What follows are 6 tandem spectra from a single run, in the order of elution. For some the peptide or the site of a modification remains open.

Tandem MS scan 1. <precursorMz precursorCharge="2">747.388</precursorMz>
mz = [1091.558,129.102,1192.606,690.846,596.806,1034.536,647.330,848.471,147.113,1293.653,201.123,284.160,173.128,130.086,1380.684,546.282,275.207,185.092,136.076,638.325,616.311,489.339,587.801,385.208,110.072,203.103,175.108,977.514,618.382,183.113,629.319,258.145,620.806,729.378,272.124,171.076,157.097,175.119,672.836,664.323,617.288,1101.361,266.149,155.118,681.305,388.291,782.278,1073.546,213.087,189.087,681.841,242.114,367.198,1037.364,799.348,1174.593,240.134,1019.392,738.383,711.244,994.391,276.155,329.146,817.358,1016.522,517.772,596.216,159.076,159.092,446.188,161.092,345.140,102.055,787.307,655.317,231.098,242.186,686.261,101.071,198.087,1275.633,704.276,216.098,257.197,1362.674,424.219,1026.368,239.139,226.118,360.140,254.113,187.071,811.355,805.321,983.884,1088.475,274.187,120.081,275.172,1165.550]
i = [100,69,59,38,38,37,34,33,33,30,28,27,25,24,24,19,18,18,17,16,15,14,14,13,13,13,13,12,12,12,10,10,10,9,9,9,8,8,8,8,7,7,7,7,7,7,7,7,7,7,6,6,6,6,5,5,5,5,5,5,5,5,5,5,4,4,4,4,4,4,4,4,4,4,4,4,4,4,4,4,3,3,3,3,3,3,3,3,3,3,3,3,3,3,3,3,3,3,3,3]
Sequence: ISTTGGETEETLKK
Confidence: secure
Could also be: none close
Marked peaks: 102.055 is immonium E, 129.102 is y1-H2O+, 130.086 is y1-NH3+, 147.113 is y1+, 159.076 is int TG, 161.092 is int ST-CO, 171.076 is int ST-H2O, 173.128 is a2+, 175.108 is int TT-CO, 183.113 is b2-H2O+, 185.092 is int TT-H2O, 187.071 is int GE, 189.087 is int ST, 198.087 is int TGG-H2O, 201.123 is b2+, 203.103 is int TT, 213.087 is int ET-H2O, 216.098 is int TGG, 231.098 is int ET, 242.186 is int LK, 257.197 is y2-H2O+, 275.207 is y2+, 284.160 is b3-H2O+, 345.140 is int TGGE, 360.140 is int ETE, 385.208 is b4-H2O+, 388.291 is y3+, 489.339 is y4+, 517.772 is y9++, 546.282 is y10++, 587.801 is y11-H2O++, 596.806 is y11++, 618.382 is y5+, 638.325 is y12-H2O++, 647.330 is y12++, 681.841 is y13-H2O++, 690.846 is y13++, 738.383 is parent-H2O++, 848.471 is y7+, 977.514 is y8+, 1016.522 is y9-H2O+, 1034.536 is y9+, 1073.546 is y10-H2O+, 1088.475 is b11-H2O+, 1091.558 is y10+, 1174.593 is y11-H2O+, 1192.606 is y11+, 1275.633 is y12-H2O+, 1293.653 is y12+, 1362.674 is y13-H2O+, 1380.684 is y13+

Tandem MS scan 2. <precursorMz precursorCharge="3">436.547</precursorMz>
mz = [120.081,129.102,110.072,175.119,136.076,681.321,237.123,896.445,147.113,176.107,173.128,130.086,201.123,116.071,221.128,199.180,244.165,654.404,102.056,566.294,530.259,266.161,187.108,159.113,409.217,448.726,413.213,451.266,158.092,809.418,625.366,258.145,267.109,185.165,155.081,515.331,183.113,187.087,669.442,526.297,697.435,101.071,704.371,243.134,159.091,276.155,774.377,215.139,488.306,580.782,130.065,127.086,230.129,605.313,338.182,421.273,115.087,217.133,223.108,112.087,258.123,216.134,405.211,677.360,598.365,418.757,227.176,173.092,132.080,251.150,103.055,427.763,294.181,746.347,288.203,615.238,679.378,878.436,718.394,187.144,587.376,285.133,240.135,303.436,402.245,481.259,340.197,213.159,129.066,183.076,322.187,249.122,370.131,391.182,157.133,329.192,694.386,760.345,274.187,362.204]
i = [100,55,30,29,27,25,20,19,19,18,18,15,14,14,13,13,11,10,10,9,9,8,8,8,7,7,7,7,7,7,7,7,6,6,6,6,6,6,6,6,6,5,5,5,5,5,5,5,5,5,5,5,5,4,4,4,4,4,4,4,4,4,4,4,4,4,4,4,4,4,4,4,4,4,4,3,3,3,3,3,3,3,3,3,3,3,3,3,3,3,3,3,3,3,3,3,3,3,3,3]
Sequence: FTYSKDDIYR
Confidence: secure
Could also be: none close
Marked peaks: 112.087 is immonium R-NH3, 120.081 is immonium F, 136.076 is immonium Y, 158.092 is y1-NH3+, 175.119 is y1+, 221.128 is a2+, 249.122 is b2+, 338.182 is y2+, 405.211 is y6++, 448.726 is y7++, 451.266 is y3+, 530.259 is y8++, 566.294 is y4+, 580.782 is y9++, 681.321 is y5+, 809.418 is y6+, 878.436 is y7-H2O+, 896.445 is y7+

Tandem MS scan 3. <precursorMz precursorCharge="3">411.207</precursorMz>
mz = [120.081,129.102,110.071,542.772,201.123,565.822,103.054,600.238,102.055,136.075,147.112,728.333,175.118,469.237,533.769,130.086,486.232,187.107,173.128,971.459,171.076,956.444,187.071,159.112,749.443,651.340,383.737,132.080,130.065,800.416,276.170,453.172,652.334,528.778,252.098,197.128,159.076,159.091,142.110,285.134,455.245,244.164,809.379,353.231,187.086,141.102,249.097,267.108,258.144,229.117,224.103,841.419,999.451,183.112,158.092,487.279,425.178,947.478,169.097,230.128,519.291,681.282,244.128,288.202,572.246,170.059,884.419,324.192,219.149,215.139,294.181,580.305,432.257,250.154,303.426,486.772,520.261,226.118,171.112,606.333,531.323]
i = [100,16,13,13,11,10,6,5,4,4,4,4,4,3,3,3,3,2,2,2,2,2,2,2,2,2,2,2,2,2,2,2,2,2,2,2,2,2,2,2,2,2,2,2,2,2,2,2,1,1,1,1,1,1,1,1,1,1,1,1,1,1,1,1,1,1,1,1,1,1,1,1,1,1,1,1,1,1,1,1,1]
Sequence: LFSQGHDVSNK
Confidence: favoured
Could also be: none close
Marked peaks: 110.071 is immonium H, 120.081 is immonium F, 129.102 is y1-H2O+, 130.086 is y1-NH3+, 147.112 is y1+, 159.112 is int VS-CO, 169.097 is int VS-H2O, 187.107 is int VS, 244.128 is y2-NH3+, 486.232 is b9++, 884.419 is b8+, 971.459 is b9+

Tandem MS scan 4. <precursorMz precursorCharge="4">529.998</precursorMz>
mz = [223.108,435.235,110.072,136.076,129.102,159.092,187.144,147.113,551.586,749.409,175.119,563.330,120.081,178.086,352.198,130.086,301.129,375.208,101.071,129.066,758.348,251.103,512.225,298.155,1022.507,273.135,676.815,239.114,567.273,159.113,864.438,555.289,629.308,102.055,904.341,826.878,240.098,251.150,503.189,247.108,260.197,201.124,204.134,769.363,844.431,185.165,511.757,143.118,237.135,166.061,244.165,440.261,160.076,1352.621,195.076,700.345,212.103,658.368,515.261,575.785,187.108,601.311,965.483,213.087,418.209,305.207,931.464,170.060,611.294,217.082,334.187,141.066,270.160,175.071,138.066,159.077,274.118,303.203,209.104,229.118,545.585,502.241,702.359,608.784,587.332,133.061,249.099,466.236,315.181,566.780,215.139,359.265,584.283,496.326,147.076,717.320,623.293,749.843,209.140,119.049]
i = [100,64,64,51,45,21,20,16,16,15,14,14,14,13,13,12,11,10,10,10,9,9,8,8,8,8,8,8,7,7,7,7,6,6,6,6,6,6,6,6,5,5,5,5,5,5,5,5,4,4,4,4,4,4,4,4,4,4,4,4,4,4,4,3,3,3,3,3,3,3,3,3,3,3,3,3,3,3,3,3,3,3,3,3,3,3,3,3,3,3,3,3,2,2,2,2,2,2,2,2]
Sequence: SYTIHYSDQGTDWKPYR
Confidence: secure
Could also be: none close
Marked peaks: 101.071 is immonium Q, 110.072 is immonium H, 136.076 is immonium Y, 141.066 is int GT-H2O, 159.077 is int GT, 159.092 is immonium W, 175.119 is y1+, 187.144 is int TI-CO, 215.139 is int TI, 217.082 is int TD, 223.108 is a2+, 251.103 is b2+, 251.150 is int IH, 273.135 is int HY-CO, 301.129 is int HY, 315.181 is int WK, 334.187 is int TIH-H2O, 352.198 is int TIH, 375.208 is y5++, 418.209 is y3-NH3+, 435.235 is y3+, 503.189 is int HYSD, 511.757 is y8++, 515.261 is int YTIH, 551.586 is y13+++, 563.330 is y4+, 566.780 is y9-H2O++, 567.273 is y9-NH3++, 575.785 is y9++, 584.283 is b5-H2O+, 676.815 is y11++, 749.409 is y5+, 758.348 is y12++, 826.878 is y13++, 864.438 is y6+, 965.483 is y7+, 1022.507 is y8+, 1352.621 is y11+
Likely also present: HTFSGVASVESSSGEAFHVGK (4+), giving 147.113 is y1+, 204.134 is y2+, 239.114 is b2+, 303.203 is y3+, 440.261 is y4+, 587.332 is y5+, 629.308 is b6+, 658.368 is y6+, 700.345 is b7+, 844.431 is y8+, 931.464 is y9+

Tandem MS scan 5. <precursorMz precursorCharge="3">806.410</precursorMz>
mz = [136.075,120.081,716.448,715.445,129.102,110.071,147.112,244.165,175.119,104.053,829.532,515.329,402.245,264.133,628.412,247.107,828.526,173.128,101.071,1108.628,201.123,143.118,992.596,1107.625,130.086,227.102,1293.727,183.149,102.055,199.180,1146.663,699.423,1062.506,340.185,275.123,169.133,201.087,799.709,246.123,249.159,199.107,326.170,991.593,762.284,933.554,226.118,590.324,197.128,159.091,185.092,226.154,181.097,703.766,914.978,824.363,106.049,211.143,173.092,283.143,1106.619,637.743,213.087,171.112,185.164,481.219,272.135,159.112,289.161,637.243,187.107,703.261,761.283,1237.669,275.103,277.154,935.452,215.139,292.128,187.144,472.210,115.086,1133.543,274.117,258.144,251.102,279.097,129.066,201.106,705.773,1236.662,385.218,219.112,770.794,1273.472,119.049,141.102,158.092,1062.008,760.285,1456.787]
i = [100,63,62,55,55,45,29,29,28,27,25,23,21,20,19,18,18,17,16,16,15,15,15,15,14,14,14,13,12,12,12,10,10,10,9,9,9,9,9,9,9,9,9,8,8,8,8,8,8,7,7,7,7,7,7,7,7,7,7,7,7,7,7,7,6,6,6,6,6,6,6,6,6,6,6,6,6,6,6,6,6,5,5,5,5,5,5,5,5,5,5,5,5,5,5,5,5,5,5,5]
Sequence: HHSDFLSHYFGGVAQTVLVFR
Confidence: probable
Could also be: none close
Marked peaks: 101.071 is immonium Q, 110.071 is immonium H, 120.081 is immonium F, 136.075 is immonium Y, 158.092 is y1-NH3+, 175.119 is y1+, 275.123 is b2+, 472.210 is b8-H2O++, 481.219 is b8++, 716.448 is y6-H2O+, 824.363 is b7+, 933.554 is y8+, 1146.663 is y11+, 1293.727 is y12+, 1456.787 is y13+

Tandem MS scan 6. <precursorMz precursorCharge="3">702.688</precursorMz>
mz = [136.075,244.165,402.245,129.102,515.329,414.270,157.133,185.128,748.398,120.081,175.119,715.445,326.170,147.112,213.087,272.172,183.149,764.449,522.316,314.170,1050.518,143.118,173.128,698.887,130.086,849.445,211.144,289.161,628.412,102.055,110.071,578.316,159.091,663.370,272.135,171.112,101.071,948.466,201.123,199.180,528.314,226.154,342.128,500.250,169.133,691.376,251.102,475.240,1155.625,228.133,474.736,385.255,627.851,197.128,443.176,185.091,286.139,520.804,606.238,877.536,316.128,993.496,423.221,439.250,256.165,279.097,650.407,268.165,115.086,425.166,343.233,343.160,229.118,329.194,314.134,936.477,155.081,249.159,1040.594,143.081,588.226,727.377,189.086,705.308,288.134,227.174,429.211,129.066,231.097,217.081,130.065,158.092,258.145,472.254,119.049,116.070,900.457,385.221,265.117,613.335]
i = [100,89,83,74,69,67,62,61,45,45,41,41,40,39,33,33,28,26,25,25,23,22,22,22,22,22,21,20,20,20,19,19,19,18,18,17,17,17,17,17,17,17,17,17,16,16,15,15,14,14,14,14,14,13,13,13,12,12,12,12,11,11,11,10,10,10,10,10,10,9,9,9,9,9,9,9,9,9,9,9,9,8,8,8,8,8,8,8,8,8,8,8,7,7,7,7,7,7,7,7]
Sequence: ALEWLGGIDTGGSTGYNPGLK
Confidence: secure
Could also be: none close
Marked peaks: 102.055 is immonium E, 129.102 is y1-H2O+, 130.086 is y1-NH3+, 136.075 is immonium Y, 147.112 is y1+, 157.133 is a2+, 159.091 is immonium W, 185.128 is b2+, 228.133 is int LGG, 268.165 is int PGL, 286.139 is int GID, 314.170 is b3+, 343.160 is int GGID, 414.270 is y4+, 429.211 is int LEW, 472.254 is a4+, 500.250 is b4+, 528.314 is y5+, 613.335 is b5+, 691.376 is y6+, 727.377 is b7+, 748.398 is y7+, 849.445 is y8+, 936.477 is y9+, 993.496 is y10+, 1050.518 is y11+

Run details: The digestion used trypsin. Which instrument? Q Exactive HF-X.